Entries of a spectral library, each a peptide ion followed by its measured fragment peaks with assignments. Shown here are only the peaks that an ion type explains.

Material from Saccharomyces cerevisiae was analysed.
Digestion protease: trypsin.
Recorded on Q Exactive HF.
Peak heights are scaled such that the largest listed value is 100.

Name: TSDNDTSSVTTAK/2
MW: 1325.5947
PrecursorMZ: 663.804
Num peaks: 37
129.10 24 y1-H2O
130.09 16 y1-NH3
147.11 35 y1
157.06 11 internal SS-H2O
161.09 100 a2
171.08 39 b2-H2O
175.07 10 internal SS
185.06 9 internal SD-H2O
185.09 15 internal TT-H2O
189.09 59 b2
200.14 6 y2-H2O
201.12 15 y2-NH3
202.08 11 internal DN-CO
203.07 17 internal SD
203.10 8 internal TT
218.15 30 y2
230.08 27 internal DN
286.10 35 b3-H2O
301.19 9 y3-H2O
304.11 15 b3
317.11 6 internal SDN
319.20 42 y3
345.10 9 internal DND
401.13 8 b4-NH3
420.25 69 y4
432.14 7 internal SDND
516.16 9 b5-NH3
519.31 18 y5
533.18 7 b5
606.34 35 y6
693.38 64 y7
794.42 56 y8
909.45 35 y9
1006.47 8 y10-NH3
1023.49 23 y10
1121.49 8 y11-NH3
1138.52 22 y11
How sure: near certain

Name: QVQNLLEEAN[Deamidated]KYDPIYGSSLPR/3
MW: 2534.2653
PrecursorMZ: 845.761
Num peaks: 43
175.12 3 y1
183.15 8 internal PI-CO
200.14 26 a2
210.12 7 b2-H2O
211.11 6 b2-NH3
211.14 3 internal PI
228.13 13 b2
243.11 12 internal QN
243.13 5 internal LE
244.13 15 internal N[Deamidated]K
255.14 6 y2-NH3
272.17 8 y2
315.16 6 internal AN[Deamidated]K
338.18 7 b3-H2O
339.16 17 b3-NH3
356.19 10 b3
452.22 5 b4-H2O
453.21 16 b4-NH3
472.29 3 y4
522.22 6 internal N[Deamidated]KYD
559.32 5 y5
565.31 7 b5-H2O
566.29 20 b5-NH3
616.34 26 y6
678.39 5 b6-H2O
679.38 4 b6-NH3
698.36 6 y12²⁺
755.88 6 y13²⁺
779.40 40 y7
791.40 4 y14²⁺
807.43 5 b7-H2O
892.49 6 y8
920.44 4 y16²⁺
936.47 5 b8-H2O
976.98 6 y17²⁺
989.54 100 y9
1007.51 4 b9-H2O
1104.56 19 y10
1122.54 3 b10-H2O
1267.63 27 y11
1395.72 5 y12
1510.74 10 y13
1581.79 4 y14
How sure: near certain

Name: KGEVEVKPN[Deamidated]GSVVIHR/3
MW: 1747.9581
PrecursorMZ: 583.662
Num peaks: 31
158.09 19 y1-NH3
169.10 11 b2-NH3
175.12 77 y1
186.12 11 b2
226.12 17 internal GSV-H2O
244.13 10 internal GSV
286.14 24 internal GEV
297.16 12 b3-H2O
312.18 10 y2
315.16 15 b3
358.16 11 internal EVE
414.24 19 b4
415.18 29 internal GEVE
425.26 21 y3
483.26 10 b9-NH3²⁺
490.27 30 y9²⁺
491.76 10 b9²⁺
524.33 28 y4
525.26 13 b5-H2O
526.25 13 b5-NH3
543.28 22 b5
554.32 11 y10²⁺
614.35 14 a6
623.40 12 y5
642.35 28 b6
710.43 10 y6
767.45 100 y7
770.44 23 b7
882.48 48 y8
961.53 14 y9-H2O
979.54 88 y9
How sure: near certain